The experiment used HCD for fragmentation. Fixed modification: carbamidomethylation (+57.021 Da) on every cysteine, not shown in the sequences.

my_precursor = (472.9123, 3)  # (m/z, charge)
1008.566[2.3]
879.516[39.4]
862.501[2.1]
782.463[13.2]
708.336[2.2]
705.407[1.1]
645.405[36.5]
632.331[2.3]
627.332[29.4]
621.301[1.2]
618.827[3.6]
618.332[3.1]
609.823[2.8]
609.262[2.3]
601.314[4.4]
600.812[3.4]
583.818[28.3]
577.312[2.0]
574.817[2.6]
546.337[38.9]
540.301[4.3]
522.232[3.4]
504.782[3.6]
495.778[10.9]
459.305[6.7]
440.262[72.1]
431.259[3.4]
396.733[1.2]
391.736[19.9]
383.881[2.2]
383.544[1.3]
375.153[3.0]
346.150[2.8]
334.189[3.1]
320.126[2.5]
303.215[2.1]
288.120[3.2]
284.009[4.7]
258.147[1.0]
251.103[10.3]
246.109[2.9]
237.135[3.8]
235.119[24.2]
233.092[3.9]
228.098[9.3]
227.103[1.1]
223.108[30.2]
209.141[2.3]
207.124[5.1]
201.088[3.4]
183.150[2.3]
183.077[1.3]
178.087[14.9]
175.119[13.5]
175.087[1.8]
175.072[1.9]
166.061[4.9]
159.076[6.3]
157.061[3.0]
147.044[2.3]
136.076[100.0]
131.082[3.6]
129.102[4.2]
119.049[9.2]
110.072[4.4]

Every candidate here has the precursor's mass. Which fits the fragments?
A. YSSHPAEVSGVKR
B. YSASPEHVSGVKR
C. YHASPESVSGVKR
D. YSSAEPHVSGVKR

Answer: D (YSSAEPHVSGVKR).

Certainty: secure
Assignments: 110.072 (H immonium) | 131.082 (internal-SA-CO) | 136.076 (Y immonium) | 157.061 (internal-SS-H2O) | 159.076 (internal-SA) | 175.072 (internal-SS) | 175.119 (y1) | 183.077 (internal-AE-H2O) | 201.088 (internal-AE) | 207.124 (internal-PH-CO) | 209.141 (internal-HV-CO) | 223.108 (a2) | 227.103 (internal-EP) | 228.098 (internal-SSA-H2O) | 233.092 (b2-H2O) | 235.119 (internal-PH) | 237.135 (internal-HV) | 246.109 (internal-SSA) | 251.103 (b2) | 288.120 (internal-SAE) | 303.215 (y2) | 320.126 (b3-H2O) | 334.189 (internal-PHV) | 375.153 (internal-SSAE) | 391.736 (y7^2) | 431.259 (y8-H2O^2) | 440.262 (y8^2) | 459.305 (y4) | 495.778 (y9-H2O^2) | 504.782 (y9^2) | 540.301 (y10^2) | 546.337 (y5) | 574.817 (y11-H2O^2) | 577.312 (internal-PHVSGV) | 583.818 (y11^2) | 618.332 (y12-H2O^2) | 618.827 (y12-NH3^2) | 627.332 (y12^2) | 645.405 (y6) | 782.463 (y7) | 879.516 (y8) | 1008.566 (y9)